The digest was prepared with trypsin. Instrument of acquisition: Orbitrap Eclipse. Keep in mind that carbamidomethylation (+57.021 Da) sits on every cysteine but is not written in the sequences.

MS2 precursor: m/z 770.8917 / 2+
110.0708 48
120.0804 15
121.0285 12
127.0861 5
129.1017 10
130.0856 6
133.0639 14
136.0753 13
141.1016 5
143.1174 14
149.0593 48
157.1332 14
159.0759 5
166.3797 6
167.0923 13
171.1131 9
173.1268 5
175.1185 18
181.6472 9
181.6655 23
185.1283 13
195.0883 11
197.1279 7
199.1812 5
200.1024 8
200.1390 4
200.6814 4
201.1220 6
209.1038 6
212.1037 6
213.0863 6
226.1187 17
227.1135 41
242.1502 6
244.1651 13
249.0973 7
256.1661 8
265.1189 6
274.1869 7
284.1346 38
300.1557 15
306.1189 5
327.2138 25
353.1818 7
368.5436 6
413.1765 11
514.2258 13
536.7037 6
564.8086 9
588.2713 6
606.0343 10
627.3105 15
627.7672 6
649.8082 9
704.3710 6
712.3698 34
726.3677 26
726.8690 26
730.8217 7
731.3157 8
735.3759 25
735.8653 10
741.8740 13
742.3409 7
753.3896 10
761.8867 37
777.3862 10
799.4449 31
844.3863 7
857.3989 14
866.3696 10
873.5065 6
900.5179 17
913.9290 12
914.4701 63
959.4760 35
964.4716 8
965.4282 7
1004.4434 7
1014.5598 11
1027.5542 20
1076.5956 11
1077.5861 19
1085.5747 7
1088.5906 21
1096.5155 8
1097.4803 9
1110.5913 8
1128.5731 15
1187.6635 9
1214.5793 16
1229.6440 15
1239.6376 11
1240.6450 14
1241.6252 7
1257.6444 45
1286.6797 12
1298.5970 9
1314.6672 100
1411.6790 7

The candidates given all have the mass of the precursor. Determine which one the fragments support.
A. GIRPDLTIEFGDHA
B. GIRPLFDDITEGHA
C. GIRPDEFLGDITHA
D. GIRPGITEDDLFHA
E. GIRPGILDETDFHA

B

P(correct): 0.99
Annotated peaks: [(1314.6672, "b12"), (914.4701, "b8"), (110.0708, "H immonium"), (1257.6444, "b11"), (227.1135, "y2"), (284.1346, "y3"), (761.8867, "p-18^2"), (799.4449, "b7"), (726.8690, "b13^2+i"), (726.3677, "b13^2"), (327.2138, "b3"), (1027.5542, "b9"), (1214.5793, "y11"), (1229.6440, "a11"), (627.3105, "y6"), (120.0804, "F immonium"), (143.1174, "a2"), (1240.6450, "b11-18+i"), (167.0923, "GH-28 internal"), (514.2258, "y5"), (1286.6797, "a12"), (413.1765, "y4"), (1239.6376, "b11-18"), (195.0883, "GH internal"), (564.8086, "b10^2"), (171.1131, "b2"), (1110.5913, "b10-18"), (1004.4434, "y9"), (742.3409, "y7"), (209.1038, "y2-18")]